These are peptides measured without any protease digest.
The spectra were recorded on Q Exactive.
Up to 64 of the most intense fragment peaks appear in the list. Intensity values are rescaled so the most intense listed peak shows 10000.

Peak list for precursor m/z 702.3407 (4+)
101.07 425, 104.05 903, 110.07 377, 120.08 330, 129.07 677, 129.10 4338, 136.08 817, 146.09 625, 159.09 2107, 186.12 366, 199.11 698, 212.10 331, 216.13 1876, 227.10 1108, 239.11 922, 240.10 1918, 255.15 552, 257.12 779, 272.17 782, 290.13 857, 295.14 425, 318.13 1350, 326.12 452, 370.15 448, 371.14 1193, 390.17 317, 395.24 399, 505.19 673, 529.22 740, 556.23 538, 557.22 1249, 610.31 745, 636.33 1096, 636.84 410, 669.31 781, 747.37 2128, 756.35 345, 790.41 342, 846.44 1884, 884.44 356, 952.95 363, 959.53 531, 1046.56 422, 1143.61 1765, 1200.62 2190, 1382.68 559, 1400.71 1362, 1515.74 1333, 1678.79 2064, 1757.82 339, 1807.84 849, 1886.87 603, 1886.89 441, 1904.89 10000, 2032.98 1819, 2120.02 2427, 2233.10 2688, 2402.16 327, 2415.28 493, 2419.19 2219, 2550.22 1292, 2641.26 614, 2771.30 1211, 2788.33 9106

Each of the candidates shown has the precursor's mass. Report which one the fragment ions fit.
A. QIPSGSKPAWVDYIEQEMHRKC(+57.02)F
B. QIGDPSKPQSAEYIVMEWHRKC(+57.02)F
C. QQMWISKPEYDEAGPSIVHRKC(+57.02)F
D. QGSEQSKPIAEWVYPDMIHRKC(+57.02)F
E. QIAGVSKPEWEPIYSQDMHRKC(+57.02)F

Answer: C

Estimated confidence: high, 99%
Explained peaks:
- 326.12: y2 +C(+57.02)F
- 610.31: y4 +RK
- 747.37: y5 +H
- 846.44: y6 +V
- 959.53: y7 +I
- 1046.56: y8 +S
- 1143.61: y9 +P
- 1200.62: y10 +G
- 1400.71: y12 +EA
- 1515.74: y13 +D
- 1678.79: y14 +Y
- 1807.84: y15 +E
- 1904.89: y16 +P
- 952.95: y16++
- 2032.98: y17 +K
- 2120.02: y18 +S
- 2233.10: y19 +I
- 2419.19: y20 +W
- 2550.22: y21 +M
- 257.12: b2 +QQ
- 2641.26: b22
- 1886.89: y16-H2O
- 2402.16: y20-NH3
- 239.11: b2-H2O
- 240.10: b2-NH3
- 370.15: b3-H2O
- 371.14: b3-NH3
- 556.23: b4-H2O
- 557.22: b4-NH3
- 669.31: b5-H2O
- 756.35: b6-H2O
- 884.44: b7-H2O
- 101.07: a1
- 129.07: internal AG
- 199.11: internal PE-CO
- 216.13: internal SK
- 227.10: internal PE
- 290.13: internal MW-CO
- 318.13: internal MW
- 390.17: internal PEY
- 505.19: internal PEYD
- 104.05: M immonium
- 110.07: H immonium
- 120.08: F immonium
- 136.08: Y immonium
- 159.09: W immonium